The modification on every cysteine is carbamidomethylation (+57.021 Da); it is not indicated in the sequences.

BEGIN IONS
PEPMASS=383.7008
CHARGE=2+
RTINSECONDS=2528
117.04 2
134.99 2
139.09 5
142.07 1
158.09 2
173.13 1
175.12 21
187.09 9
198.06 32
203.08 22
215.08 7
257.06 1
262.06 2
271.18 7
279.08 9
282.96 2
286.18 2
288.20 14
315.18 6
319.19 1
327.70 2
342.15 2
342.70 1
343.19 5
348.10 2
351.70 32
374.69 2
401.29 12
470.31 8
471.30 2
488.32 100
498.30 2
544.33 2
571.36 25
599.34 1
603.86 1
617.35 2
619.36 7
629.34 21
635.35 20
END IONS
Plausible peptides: {"MM[Oxidation]SILR": 0.90, "M[Oxidation]MSILR": 0.05}
The fragments leave the site open.
Calculated monoisotopic mass: 765.3877 Da | Precursor neutral mass: 765.387 Da | Residues whose order the peaks leave open: none
Annotated peaks, assuming the first: 158.09 (y1-NH3), 175.12 (y1), 215.08 (b2-CH4SO), 271.18 (y2-NH3), 279.08 (b2), 288.20 (y2), 348.10 (b3-H2O), 351.70 (prec-CH4SO^2+), 374.69 (prec-H2O^2+), 401.29 (y3), 470.31 (y4-H2O), 488.32 (y4), 571.36 (y5-CH4SO), 617.35 (y5-H2O), 635.35 (y5)

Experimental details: The sample was sourced from Homo sapiens. The digesting enzyme was trypsin. Fragmentation was carried out by HCD.